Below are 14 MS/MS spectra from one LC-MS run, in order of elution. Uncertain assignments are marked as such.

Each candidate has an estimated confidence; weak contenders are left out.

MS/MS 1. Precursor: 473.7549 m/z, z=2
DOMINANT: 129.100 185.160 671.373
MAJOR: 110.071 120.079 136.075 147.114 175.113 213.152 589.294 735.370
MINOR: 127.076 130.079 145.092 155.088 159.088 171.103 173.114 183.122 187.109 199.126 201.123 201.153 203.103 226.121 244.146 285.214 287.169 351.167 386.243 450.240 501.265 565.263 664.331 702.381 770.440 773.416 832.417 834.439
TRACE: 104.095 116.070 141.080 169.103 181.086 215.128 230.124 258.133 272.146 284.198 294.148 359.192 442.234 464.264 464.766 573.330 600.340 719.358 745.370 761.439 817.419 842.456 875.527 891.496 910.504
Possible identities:
* KM[Oxidation]ALENPK, 0.45
Neutral mass: 945.495 Da
Labelled peaks: 147.114: y1 | 589.294: b5 | 600.340: y5 | 671.373: y6
Further peaks fit a co-eluting peptide: IVAVDVGM[Oxidation]K [z=2] - 284.198: b3 | 294.148: y2 | 351.167: y3 | 450.240: y4 | 565.263: y5 | 664.331: y6 | 735.370: y7 | 834.439: y8

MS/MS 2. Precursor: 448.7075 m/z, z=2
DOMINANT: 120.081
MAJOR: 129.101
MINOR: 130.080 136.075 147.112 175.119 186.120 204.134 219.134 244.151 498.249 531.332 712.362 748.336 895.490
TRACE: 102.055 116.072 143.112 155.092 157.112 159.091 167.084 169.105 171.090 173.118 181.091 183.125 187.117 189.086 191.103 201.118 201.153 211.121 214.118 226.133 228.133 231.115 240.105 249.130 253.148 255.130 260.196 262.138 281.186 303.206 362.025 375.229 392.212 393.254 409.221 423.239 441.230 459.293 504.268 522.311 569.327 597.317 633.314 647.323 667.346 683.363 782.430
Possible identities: no reliable match
Neutral mass: 895.400 Da

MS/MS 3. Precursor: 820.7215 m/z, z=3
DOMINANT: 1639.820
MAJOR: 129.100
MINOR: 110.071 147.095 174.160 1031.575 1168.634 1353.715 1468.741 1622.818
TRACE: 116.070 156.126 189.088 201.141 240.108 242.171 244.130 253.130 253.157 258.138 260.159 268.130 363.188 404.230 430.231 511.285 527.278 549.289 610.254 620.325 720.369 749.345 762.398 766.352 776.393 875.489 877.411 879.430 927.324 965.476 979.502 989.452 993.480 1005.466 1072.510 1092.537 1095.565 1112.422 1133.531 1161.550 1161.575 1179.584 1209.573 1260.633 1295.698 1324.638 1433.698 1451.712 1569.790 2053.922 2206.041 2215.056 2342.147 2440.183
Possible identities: none found
Neutral mass: 2459.143 Da

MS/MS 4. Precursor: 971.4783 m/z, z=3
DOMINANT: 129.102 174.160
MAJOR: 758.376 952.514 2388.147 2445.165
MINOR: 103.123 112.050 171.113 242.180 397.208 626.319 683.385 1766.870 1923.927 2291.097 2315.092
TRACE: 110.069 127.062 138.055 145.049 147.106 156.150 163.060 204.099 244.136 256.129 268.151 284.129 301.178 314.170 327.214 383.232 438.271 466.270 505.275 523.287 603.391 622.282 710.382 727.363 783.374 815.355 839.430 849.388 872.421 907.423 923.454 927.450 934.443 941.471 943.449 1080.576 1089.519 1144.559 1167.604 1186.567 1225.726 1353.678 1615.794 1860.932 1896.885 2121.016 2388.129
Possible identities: unassigned
Neutral mass: 2911.413 Da

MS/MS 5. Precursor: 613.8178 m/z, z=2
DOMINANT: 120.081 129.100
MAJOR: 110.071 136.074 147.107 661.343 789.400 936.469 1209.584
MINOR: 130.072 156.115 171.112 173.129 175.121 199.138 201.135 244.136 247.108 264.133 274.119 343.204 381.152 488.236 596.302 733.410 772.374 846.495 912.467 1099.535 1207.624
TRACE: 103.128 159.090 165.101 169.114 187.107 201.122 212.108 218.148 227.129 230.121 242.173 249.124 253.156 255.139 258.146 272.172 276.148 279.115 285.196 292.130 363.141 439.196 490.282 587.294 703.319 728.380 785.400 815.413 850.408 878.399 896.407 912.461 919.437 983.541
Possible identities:
* ENHISLSDLAK, 0.65
Neutral mass: 1225.621 Da
Labelled peaks: 110.071: imm(H) | 201.122: y2-NH3 | 218.148: y2 | 258.146: y5-H2O^2+ | 363.141: b3-H2O | 381.152: b3 | 733.410: y7 | 846.495: y8 | 878.399: b8-H2O | 896.407: b8 | 983.541: y9
Further peaks fit a co-eluting peptide: QYFQGNFPAR [z=2] - 292.130: b2 | 439.196: b3 | 661.343: y6 | 789.400: y7 | 936.469: y8 | 1099.535: y9

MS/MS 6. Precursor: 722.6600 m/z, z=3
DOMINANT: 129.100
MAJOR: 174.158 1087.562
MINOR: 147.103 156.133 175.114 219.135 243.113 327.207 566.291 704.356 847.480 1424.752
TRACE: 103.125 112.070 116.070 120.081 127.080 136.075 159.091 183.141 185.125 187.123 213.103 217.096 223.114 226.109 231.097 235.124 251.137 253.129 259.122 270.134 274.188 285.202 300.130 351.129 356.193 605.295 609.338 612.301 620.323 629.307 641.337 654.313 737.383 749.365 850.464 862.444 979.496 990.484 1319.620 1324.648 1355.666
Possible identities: no peptide assigned
Neutral mass: 2164.958 Da

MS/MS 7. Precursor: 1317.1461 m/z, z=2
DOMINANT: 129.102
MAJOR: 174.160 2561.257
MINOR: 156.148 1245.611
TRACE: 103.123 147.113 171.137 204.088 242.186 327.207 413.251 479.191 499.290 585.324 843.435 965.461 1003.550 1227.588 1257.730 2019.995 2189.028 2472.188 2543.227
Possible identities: none found
Neutral mass: 2632.278 Da

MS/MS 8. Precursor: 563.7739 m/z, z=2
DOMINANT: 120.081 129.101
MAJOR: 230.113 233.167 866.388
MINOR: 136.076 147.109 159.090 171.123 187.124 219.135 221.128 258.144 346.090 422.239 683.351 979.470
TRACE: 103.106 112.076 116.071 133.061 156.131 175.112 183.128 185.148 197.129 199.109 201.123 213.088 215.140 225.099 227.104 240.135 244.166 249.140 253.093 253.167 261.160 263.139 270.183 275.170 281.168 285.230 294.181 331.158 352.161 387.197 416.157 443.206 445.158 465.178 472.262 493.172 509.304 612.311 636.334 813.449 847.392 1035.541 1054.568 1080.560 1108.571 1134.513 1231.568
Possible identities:
* FLDDDVFQK, 0.85
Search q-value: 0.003; Neutral mass: 1125.533 Da
Labelled peaks: 120.081: imm(F) | 129.101: y1-H2O | 233.167: a2 | 258.144: y2-NH3 | 261.160: b2 | 275.170: y2 | 346.090: int(DDD) | 422.239: y3 | 445.158: int(DDDV) | 636.334: y5 | 866.388: y7 | 979.470: y8

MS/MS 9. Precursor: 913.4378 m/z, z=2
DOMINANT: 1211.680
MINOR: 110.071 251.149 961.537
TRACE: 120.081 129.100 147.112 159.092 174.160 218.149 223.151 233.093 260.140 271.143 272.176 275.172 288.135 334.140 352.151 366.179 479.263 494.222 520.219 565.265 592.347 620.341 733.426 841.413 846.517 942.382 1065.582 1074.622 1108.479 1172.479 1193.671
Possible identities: unknown
Neutral mass: 1824.861 Da

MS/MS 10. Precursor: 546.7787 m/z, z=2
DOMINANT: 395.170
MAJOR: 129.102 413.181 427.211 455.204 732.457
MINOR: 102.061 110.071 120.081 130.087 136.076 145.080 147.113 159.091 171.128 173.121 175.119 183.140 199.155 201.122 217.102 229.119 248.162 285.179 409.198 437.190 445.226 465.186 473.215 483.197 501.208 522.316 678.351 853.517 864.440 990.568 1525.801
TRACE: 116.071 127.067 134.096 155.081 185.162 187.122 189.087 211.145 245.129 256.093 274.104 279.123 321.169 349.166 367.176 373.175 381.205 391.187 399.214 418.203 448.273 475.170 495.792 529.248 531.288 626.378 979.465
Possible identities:
* IDWFLENR, 0.90
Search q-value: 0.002; Neutral mass: 1091.543 Da
Labelled peaks: 120.081: imm(F) | 159.091: imm(W) | 175.119: y1 | 201.122: a2 | 229.119: b2 | 418.203: y3 | 531.288: y4 | 678.351: y5 | 864.440: y6 | 979.465: y7

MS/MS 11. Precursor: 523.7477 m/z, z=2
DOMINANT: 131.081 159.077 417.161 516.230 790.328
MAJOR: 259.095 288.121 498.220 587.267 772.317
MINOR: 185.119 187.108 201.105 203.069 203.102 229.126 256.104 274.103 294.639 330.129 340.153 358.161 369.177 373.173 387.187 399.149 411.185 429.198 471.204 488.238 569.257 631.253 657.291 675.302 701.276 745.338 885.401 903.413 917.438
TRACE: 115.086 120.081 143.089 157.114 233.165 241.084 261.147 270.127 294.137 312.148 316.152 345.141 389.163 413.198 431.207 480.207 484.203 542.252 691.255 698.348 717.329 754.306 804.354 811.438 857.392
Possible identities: unassigned
Neutral mass: 1045.481 Da

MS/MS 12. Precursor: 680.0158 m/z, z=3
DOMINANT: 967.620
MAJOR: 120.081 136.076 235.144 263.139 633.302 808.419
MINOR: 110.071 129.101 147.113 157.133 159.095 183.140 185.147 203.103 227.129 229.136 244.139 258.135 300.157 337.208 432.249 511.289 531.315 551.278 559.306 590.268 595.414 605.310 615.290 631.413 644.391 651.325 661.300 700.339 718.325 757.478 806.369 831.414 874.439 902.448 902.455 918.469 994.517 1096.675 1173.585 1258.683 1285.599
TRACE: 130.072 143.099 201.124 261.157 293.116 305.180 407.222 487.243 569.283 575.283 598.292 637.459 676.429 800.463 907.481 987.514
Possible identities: no reliable match
Neutral mass: 2037.026 Da

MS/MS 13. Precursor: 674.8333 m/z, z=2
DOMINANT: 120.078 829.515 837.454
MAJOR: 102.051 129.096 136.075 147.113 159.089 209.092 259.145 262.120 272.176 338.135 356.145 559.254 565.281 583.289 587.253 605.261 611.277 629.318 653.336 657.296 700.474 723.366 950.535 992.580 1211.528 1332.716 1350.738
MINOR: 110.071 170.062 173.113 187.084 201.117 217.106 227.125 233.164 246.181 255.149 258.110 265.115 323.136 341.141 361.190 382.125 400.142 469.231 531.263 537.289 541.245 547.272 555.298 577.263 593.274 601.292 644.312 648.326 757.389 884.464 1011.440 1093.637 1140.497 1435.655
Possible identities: unidentified
Neutral mass: 1347.652 Da

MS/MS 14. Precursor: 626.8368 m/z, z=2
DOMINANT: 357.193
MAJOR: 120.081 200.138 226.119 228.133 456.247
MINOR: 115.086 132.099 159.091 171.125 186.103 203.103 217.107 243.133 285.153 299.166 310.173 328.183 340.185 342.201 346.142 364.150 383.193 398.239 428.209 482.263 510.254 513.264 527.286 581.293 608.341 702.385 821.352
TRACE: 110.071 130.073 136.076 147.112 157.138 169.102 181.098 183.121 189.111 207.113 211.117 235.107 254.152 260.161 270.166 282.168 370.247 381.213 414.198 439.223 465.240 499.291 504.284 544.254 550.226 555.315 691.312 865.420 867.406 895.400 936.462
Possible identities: none found
Neutral mass: 1251.659 Da

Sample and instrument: Proteolysis: trypsin.